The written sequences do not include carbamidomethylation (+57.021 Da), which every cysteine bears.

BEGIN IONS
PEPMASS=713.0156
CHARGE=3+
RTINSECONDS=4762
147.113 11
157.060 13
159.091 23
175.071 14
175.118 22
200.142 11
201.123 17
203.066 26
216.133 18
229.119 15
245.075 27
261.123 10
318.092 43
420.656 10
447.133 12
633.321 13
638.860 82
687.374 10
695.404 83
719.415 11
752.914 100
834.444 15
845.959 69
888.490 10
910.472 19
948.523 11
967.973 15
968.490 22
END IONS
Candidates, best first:
1. SDDEWDIGNLSFTLVNRR (0.90)
Mods: none
Molecular formula: C92H141N27O32
Mass error: +0.6 ppm
Intensity explained: 79%
Organism: Aspergillus brasiliensis
Assigned peaks:
imm. W	159.091
a2	175.071
y1	175.118
internal LS	201.123
b2	203.066
internal DI	229.119
internal DE	245.075
b3	318.092
b4	447.133
y11²⁺	638.860
y12²⁺	695.404
y13²⁺	752.914
y14²⁺	845.959
y7-NH3	888.490
y15²⁺	910.472
y16²⁺	967.973

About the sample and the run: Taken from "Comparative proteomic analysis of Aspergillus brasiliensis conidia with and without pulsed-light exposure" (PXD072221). Taxonomy: Aspergillus brasiliensis CBS 101740. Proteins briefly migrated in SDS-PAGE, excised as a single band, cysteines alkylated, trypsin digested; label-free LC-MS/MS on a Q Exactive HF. enzyme=trypsin. Data acquired on Q Exactive HF.